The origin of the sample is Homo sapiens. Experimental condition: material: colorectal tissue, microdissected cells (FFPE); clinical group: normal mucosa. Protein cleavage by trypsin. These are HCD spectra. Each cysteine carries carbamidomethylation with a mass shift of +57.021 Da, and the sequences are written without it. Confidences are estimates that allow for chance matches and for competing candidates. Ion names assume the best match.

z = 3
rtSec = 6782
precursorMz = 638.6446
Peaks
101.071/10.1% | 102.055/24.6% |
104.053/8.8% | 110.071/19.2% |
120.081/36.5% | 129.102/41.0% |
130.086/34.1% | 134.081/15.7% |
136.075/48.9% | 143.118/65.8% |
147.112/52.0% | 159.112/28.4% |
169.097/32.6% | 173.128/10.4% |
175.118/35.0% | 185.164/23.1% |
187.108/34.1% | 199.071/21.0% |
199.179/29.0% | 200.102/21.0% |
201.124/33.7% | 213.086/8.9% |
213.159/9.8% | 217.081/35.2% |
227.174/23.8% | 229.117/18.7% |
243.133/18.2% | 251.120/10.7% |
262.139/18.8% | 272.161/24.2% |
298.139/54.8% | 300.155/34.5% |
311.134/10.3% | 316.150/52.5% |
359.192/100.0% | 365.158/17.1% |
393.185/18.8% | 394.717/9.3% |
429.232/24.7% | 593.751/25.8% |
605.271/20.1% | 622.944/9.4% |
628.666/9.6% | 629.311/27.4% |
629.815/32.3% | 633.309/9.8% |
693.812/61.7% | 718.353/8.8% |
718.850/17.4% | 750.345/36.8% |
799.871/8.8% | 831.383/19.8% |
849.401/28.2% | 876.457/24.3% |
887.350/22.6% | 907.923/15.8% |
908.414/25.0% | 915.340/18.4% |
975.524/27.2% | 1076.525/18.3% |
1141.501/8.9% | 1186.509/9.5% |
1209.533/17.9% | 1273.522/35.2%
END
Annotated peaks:
y1 +K: 147.112
y2 +D: 262.139
y3 +P: 359.192
y7: 887.350
y10 +GEL: 1186.509
y10^2: 593.751
y11 +S: 1273.522
y12^2 +I: 693.812
y13^2 +L: 750.345
y16^2 +SEV: 907.923
b2 +VS: 187.108
b3 +E: 316.150
y1-H2O: 129.102
y1-NH3: 130.086
y11-CH4SO: 1209.533
y13-CH4SO^2: 718.353
b2-H2O: 169.097
b3-H2O: 298.139
a2: 159.112
int(GEL): 300.155
int(SEVL): 429.232
immonium E: 102.055
immonium M: 104.053
immonium H: 110.071
ID: VSEVLISGELHM[Oxidation]EDPDK (prob. 99%)
Molecular formula: C81H132N20O31S | Monoisotopic mass: 1912.9088 Da | Precursor mass error: +1.7 ppm | Explained intensity: 48% | Cleavages seen: 11 of 16 | Source protein: Gasdermin-B (GSDMB, Q8TAX9) | Position in protein: 297-313 | Organism: Homo sapiens